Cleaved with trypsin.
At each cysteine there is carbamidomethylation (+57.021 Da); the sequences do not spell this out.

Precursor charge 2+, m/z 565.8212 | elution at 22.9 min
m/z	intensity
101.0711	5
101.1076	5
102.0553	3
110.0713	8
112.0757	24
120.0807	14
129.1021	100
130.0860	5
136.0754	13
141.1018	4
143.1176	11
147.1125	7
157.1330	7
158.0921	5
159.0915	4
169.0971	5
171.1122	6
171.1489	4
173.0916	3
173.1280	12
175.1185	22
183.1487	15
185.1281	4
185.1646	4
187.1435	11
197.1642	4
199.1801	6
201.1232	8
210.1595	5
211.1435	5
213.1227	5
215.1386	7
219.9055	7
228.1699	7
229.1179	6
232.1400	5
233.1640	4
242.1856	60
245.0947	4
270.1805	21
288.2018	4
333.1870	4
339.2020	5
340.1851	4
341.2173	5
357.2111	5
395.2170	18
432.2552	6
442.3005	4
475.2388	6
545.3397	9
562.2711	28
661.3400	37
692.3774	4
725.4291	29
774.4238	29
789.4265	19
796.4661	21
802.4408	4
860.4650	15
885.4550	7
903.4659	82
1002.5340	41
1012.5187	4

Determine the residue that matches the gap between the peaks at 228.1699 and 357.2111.
The spacing of 129.0412 matches glutamate (E), whose residue mass is 129.0426.

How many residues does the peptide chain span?
Length: 10 residues.

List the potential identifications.
KVEIVSGWGR
Confidence: near certain, 99%
Other contenders: -

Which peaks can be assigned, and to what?
- y8, 903.47
- y9, 1002.53
- y6, 661.34
- y7, 774.42
- y5, 562.27
- y1, 175.12
- b2, 228.17
- y8-H2O, 885.46
- y4, 475.24
- y2, 232.14
- a1, 101.11
- b2-NH3, 211.14
- b3, 357.21
- y1-NH3, 158.09
- b2-H2O, 210.16
- b3-H2O, 339.20
- immonium W, 159.09
- b3-NH3, 340.19
- immonium E, 102.06

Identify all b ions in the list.
b2 and b3.

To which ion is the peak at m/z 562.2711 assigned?
The ion y5 accounts for m/z 562.2711: the last 5 residues (SGWGR), charge 1+.